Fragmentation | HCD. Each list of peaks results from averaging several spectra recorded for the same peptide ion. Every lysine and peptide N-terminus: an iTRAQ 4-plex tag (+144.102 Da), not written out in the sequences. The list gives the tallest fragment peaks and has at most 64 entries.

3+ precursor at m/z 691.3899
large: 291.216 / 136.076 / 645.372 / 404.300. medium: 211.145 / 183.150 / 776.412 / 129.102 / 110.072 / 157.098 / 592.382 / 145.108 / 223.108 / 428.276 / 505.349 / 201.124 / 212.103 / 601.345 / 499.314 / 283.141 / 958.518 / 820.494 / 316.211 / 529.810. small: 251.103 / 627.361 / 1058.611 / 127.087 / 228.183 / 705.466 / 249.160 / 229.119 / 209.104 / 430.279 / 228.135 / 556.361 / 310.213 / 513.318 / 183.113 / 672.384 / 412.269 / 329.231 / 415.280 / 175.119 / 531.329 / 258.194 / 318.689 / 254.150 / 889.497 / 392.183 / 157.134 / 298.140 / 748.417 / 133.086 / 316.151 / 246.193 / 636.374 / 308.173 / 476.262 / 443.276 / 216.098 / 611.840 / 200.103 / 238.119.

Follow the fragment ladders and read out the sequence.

The precursor, m/z 691.3899 with charge state 3+, has neutral mass 2071.148 Da.

y series, read from the C-terminus, starting from water plus a proton (19.018):
y1 291.216: +272.198 = K(+144.10)
y2 404.300: +113.084 = L/I
y3 505.349: +101.049 = T
y4 592.382: +87.033 = S
y5 705.466: +113.084 = L/I
y6 820.494: +115.028 = D
Taking the last y ion from MH+ leaves 1251.66 = an open gap

b ladder as read from the N-terminus, with a proton (1.007) as the base:
b1 258.194: +257.187 = L/I with the terminal +144.10
b2 329.231: +71.037 = A
b3 430.279: +101.048 = T
b4 531.329: +101.050 = T
b5 645.372: +114.043 = N
b6 776.412: +131.040 = M
b7 889.497: +113.085 = L/I

Across the two ladders, b 889.497 to the complement of y 820.494: 363.17 = an open gap

Result: LATTNML<gap 363.17>DLSTLK, incomplete where a mass is shown. Any L could be I.

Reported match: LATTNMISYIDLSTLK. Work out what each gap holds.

The gap of 363.17 is SYI, calculated 363.179.
Whole peptide: calculated 2071.148 Da, measured 2071.148.

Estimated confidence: 0.99
What each peak is: 291.216 is y1, 136.076 is imm. Y, 645.372 is b5, 404.300 is y2, 776.412 is b6, 592.382 is y4, 145.108 is cleaved tag, 223.108 is int SY-CO, 505.349 is y3, 201.124 is int IS, 958.518 is b8-H2O, 820.494 is y6, 251.103 is int SY, 627.361 is b5-H2O, 705.466 is y5, 229.119 is int ID, 430.279 is b3, 513.318 is b4-H2O, 183.113 is int IS-H2O, 412.269 is b3-H2O, 329.231 is b2, 531.329 is b4, 258.194 is b1, 889.497 is b7, 392.183 is int YID, 298.140 is int DLS-H2O, 748.417 is a6, 316.151 is int DLS, 216.098 is int TN